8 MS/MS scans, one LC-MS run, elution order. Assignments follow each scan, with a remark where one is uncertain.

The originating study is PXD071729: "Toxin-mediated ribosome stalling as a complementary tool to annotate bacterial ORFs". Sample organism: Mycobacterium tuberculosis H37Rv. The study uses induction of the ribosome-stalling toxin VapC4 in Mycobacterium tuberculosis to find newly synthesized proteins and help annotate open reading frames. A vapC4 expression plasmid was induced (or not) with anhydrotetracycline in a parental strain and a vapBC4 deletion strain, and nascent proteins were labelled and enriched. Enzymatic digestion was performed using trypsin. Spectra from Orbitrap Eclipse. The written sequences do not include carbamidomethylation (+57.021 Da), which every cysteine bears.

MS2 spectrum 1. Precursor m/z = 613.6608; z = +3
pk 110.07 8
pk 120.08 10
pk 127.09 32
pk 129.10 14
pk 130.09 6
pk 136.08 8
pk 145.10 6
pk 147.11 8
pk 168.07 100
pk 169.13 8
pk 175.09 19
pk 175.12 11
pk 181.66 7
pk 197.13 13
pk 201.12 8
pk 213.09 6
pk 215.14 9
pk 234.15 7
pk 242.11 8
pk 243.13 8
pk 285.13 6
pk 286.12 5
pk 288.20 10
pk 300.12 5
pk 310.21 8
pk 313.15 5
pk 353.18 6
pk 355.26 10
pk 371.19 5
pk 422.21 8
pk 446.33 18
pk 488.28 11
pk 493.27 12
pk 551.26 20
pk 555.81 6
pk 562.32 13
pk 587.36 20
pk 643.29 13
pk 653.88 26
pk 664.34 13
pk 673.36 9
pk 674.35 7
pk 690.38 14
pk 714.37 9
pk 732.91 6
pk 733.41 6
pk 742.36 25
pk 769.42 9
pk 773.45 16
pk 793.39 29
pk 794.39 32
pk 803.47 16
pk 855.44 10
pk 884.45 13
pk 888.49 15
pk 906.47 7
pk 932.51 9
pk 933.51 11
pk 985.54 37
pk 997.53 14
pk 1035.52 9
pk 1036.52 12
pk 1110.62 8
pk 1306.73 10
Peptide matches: {"AMTASAPVLLDHLSDVAK": "fairly confident"}
Annotated peaks: 110.07 -> H immonium, 129.10 -> y1-18, 130.09 -> y1-17, 147.11 -> y1, 175.09 -> a2, 201.12 -> y2-17, 286.12 -> b3-18, 555.81 -> y10^2+, 653.88 -> y12^2+, 732.91 -> y14^2+, 733.41 -> y14^2+ 13C, 769.42 -> y7, 884.45 -> y8, 997.53 -> y9, 1110.62 -> y10, 1306.73 -> y12

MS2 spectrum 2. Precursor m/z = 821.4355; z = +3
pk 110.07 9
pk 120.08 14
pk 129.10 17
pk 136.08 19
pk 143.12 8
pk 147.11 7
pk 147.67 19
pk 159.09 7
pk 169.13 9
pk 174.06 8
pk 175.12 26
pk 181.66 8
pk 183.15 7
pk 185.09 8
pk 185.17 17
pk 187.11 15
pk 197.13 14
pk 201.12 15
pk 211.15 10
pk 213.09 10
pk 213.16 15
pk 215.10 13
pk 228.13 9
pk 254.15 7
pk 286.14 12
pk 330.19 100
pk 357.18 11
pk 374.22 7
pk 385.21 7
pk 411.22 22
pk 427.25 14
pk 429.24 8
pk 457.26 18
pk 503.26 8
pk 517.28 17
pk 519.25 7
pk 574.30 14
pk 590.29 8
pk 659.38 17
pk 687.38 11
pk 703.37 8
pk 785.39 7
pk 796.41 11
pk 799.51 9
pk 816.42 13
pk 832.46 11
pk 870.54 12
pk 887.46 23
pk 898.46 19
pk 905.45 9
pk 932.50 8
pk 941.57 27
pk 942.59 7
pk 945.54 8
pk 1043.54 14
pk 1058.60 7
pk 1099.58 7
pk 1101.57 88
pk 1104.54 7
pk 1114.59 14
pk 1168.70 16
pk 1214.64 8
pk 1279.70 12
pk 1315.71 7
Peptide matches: {"LVVSSYQAVSGSGLAGVAELAEQAR": "fairly confident"}
Annotated peaks: 136.08 -> Y immonium, 175.12 -> y1, 185.17 -> a2, 213.16 -> b2, 228.13 -> int. AGV, 357.18 -> int. GVAE, 374.22 -> y3, 385.21 -> int. AELA, 503.26 -> y4, 574.30 -> y5, 687.38 -> y6, 816.42 -> y7, 887.46 -> y8, 898.46 -> y19-18^2+, 1043.54 -> y10, 1114.59 -> y11

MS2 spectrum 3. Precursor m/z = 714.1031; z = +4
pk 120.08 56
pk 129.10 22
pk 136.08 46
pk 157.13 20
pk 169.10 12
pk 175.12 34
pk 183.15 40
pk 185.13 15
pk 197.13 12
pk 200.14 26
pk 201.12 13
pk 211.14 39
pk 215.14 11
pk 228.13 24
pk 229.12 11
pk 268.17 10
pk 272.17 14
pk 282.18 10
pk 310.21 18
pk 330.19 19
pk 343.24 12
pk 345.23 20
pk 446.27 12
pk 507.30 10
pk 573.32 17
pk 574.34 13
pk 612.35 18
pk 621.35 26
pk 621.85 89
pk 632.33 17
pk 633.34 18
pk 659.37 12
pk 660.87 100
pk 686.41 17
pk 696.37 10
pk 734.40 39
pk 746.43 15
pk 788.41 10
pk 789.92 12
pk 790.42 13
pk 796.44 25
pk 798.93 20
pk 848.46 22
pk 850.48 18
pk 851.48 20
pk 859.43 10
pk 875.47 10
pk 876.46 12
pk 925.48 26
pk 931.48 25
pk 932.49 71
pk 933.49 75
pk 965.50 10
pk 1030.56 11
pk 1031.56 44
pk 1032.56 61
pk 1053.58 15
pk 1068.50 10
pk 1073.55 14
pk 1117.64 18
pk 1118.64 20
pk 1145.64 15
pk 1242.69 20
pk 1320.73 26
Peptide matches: {"YSQSEITDSFVEFPGLKEHEEIIR": "confident"}
Annotated peaks: 120.08 -> F immonium, 136.08 -> Y immonium, 175.12 -> y1, 268.17 -> int. PGL, 330.19 -> y5^2+, 612.35 -> y10^2+, 659.37 -> y5, 660.87 -> y11^2+, 734.40 -> y12^2+, 789.92 -> y13-18^2+, 790.42 -> y13-17^2+, 796.44 -> y6, 798.93 -> y13^2+, 848.46 -> y14^2+, 925.48 -> y7, 1053.58 -> y8, 1073.55 -> y18^2+, 1320.73 -> y11
Likely co-fragmented peptide: IAPLVGELADTLGR/2 at m/z 712.91, with 185.13 -> b2, 282.18 -> b3, 345.23 -> y3, 446.27 -> y4, 931.48 -> y9, 1030.56 -> y10

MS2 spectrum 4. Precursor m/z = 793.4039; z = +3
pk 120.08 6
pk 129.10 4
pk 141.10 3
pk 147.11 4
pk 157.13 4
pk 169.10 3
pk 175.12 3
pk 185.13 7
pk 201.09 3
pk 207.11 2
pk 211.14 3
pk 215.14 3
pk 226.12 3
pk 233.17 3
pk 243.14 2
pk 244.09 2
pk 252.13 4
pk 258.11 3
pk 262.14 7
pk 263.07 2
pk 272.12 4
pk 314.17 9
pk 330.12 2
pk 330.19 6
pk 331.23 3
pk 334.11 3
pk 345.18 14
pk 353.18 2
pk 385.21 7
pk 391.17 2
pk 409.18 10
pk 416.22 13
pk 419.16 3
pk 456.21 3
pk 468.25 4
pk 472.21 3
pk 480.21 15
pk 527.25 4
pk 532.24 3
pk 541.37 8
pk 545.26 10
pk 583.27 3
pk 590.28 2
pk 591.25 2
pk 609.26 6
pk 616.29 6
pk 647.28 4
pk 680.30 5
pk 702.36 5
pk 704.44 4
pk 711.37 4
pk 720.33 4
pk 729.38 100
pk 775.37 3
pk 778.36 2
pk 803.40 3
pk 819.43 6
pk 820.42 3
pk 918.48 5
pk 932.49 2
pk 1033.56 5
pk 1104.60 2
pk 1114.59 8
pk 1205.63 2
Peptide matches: {"FLDQLDAMAPATADVDYPLLAK": "fairly confident"}
Annotated peaks: 120.08 -> F immonium, 129.10 -> y1-18, 147.11 -> y1, 233.17 -> a2, 331.23 -> y3, 541.37 -> y5, 704.44 -> y6, 803.40 -> b7, 1033.56 -> y9, 1104.60 -> y10, 1205.63 -> y11

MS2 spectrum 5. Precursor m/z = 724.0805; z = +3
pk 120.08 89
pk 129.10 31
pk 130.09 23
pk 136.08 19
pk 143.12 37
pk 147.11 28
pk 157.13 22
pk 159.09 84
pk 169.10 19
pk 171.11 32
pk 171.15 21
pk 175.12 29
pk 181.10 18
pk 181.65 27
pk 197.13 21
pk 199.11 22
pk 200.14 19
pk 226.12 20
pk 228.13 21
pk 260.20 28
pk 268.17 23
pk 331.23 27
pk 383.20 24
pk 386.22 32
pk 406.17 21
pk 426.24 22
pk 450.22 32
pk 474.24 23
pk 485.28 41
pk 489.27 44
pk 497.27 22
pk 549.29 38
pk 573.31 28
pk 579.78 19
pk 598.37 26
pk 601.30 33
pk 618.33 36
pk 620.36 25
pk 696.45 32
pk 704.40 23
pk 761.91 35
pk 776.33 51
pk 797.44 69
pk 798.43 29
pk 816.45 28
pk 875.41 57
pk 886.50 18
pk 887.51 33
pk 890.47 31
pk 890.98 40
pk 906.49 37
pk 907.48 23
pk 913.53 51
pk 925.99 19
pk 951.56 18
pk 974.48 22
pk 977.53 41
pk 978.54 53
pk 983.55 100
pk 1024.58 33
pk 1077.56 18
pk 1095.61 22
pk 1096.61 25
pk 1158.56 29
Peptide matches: {"NLLHEKPELIPAGVEELLR": "tentative", "GPLLAAGSVLAIEPM(+15.99)LTLGTTK selected as M+1": "doubtful"}
The evidence is split between these peptides.
Annotated peaks, assuming the first: 175.12 -> y1, 200.14 -> a2, 228.13 -> b2, 797.44 -> y7-18, 798.43 -> y7-17, 886.50 -> y8, 906.49 -> y16-18^2+, 983.55 -> y9
Likely co-fragmented peptide: IGANYVPTLNAWADALQAHKDEAIALK/4 at m/z 724.14, with 147.11 -> y1, 171.11 -> b2, 260.20 -> y2, 331.23 -> y3, 618.33 -> b6, 1024.58 -> y9, 1095.61 -> y10

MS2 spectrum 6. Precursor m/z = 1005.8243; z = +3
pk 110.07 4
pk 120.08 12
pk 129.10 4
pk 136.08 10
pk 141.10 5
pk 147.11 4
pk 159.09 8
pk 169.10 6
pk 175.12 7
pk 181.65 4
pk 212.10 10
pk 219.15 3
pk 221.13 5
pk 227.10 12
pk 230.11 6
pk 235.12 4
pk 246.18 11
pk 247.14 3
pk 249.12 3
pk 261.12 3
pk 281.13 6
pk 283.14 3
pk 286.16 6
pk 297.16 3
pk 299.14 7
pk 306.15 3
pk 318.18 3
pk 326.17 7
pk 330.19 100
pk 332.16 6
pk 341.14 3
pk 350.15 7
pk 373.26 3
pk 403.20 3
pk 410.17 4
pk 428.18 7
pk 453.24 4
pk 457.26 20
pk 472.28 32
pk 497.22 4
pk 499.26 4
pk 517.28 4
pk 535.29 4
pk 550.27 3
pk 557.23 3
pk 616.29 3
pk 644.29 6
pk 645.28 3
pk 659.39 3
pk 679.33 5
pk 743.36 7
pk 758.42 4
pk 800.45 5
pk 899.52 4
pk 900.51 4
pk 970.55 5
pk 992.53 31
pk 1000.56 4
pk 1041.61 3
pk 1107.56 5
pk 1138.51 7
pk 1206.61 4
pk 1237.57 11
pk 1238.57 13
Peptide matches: {"APYYPHDFFVPNSEFYAAVNTLPEVK": "fairly confident"}
Annotated peaks: 110.07 -> H immonium, 120.08 -> F immonium, 129.10 -> y1-18, 136.08 -> Y immonium, 141.10 -> a2, 147.11 -> y1, 169.10 -> b2, 246.18 -> y2, 281.13 -> int. PNS-18, 299.14 -> int. PNS, 306.15 -> int. YAA, 326.17 -> int. PEV, 332.16 -> b3, 350.15 -> int. PHD, 428.18 -> int. PNSE, 472.28 -> y4, 497.22 -> int. PHDF, 644.29 -> int. PHDFF, 743.36 -> int. PHDFFV, 800.45 -> y7, 899.52 -> y8, 970.55 -> y9, 1041.61 -> y10, 1138.51 -> b9, 1237.57 -> b10, 1238.57 -> b10 13C

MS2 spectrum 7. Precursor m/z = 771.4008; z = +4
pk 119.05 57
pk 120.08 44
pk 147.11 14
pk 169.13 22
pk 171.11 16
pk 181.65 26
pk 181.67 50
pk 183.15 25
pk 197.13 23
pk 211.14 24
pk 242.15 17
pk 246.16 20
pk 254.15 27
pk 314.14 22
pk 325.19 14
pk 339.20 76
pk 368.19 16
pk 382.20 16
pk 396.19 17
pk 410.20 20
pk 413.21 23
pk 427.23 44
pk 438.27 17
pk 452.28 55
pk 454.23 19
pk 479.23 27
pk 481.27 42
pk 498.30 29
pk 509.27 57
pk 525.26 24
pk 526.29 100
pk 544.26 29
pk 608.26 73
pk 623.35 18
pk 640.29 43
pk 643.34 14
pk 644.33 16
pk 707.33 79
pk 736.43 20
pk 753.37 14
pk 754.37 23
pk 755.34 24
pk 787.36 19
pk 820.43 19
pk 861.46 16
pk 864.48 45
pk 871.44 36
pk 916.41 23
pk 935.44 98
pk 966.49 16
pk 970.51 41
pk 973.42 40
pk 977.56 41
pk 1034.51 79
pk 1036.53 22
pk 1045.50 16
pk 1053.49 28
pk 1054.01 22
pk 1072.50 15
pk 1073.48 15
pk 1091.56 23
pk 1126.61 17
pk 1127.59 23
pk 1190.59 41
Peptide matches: {"LGANAVPIQLPVGAEADFEGVVDLVEM(+15.99)NAK": "confident"}
Annotated peaks: 120.08 -> F immonium, 147.11 -> y1, 169.13 -> int. VP-28, 171.11 -> b2, 183.15 -> int. PI-28, 197.13 -> int. VP, 211.14 -> int. PI, 242.15 -> b3, 254.15 -> int. PVG, 314.14 -> int. GANA, 339.20 -> int. PIQ, 382.20 -> int. NAVP, 410.20 -> b5-17, 427.23 -> b5, 452.28 -> int. PIQL, 454.23 -> int. PVGAE, 479.23 -> y4, 498.30 -> a6, 509.27 -> b6-17, 525.26 -> int. PVGAEA, 526.29 -> b6, 544.26 -> y5-64, 608.26 -> y5, 623.35 -> b7, 643.34 -> y6-64, 707.33 -> y6, 736.43 -> b8, 820.43 -> y7, 864.48 -> b9, 871.44 -> y8-64, 935.44 -> y8, 970.51 -> y9-64, 977.56 -> b10, 1034.51 -> y9, 1053.49 -> y20^2+, 1190.59 -> y11

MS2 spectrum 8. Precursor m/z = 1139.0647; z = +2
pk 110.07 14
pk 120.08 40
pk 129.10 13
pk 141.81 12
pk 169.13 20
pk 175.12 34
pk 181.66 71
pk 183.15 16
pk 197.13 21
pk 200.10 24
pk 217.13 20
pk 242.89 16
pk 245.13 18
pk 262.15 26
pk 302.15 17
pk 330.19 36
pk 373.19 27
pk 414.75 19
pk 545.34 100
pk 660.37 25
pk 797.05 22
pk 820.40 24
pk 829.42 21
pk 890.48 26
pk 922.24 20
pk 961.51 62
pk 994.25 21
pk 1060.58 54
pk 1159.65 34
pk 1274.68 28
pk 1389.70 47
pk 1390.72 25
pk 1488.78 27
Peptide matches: {"AFAGAAGDQVDDVVAMVDALVSR": "confident"}
Annotated peaks: 120.08 -> F immonium, 175.12 -> y1, 200.10 -> int. AGA, 262.15 -> y2, 545.34 -> y5, 660.37 -> y6, 890.48 -> y8, 961.51 -> y9, 1060.58 -> y10, 1159.65 -> y11, 1274.68 -> y12, 1389.70 -> y13, 1488.78 -> y14